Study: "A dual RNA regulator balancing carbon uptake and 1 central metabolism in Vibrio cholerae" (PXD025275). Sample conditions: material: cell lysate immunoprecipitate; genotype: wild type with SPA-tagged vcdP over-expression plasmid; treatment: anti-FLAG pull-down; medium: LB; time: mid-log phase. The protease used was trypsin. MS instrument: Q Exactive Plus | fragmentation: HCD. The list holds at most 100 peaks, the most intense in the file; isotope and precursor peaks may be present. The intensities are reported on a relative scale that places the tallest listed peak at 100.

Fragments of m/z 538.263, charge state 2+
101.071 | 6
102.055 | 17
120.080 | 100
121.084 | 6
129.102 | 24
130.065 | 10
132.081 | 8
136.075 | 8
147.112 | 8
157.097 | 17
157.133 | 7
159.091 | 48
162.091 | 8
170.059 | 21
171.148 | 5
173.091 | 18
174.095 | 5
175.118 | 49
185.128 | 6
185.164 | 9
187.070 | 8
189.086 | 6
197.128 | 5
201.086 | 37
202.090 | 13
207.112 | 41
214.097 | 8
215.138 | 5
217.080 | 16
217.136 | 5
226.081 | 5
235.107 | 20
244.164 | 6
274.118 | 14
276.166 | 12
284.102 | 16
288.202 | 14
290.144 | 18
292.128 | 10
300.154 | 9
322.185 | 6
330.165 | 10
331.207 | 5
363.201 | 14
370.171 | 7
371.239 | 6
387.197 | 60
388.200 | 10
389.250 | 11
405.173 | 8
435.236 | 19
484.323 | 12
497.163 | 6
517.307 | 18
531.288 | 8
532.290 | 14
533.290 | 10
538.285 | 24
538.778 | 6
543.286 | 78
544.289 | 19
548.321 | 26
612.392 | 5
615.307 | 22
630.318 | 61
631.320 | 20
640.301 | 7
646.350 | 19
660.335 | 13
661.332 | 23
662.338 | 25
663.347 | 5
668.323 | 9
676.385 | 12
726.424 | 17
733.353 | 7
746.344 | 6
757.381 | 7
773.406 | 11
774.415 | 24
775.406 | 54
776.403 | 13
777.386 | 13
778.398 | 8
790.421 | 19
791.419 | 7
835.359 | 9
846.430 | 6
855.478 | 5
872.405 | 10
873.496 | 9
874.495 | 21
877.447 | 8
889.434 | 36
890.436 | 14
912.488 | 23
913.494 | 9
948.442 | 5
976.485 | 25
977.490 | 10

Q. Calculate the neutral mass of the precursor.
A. 1074.511 Da [(m/z − 1.00728) × 2].

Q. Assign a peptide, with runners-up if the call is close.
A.
1) WNEEQITR | very high

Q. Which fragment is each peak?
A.
* 101.071 = imm Q
* 102.055 = imm E
* 159.091 = imm W
* 175.118 = y1
* 276.166 = y2
* 284.102 = b2-NH3
* 371.239 = y3-H2O
* 389.250 = y3
* 517.307 = y4
* 646.350 = y5
* 757.381 = y6-H2O
* 872.405 = y7-NH3
* 889.434 = y7
* 890.436 = y7 13C

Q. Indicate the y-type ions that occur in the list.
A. y1, y2, y3, y4, y5 and y7.

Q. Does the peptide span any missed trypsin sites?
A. No site was missed.

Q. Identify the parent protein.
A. Uncharacterized protein (VC_1767, Q9KR76), residues 45 to 52.

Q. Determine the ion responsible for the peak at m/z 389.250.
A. The ion observed at m/z 389.250 is y3. It represents the last 3 residues (ITR), charge 1+.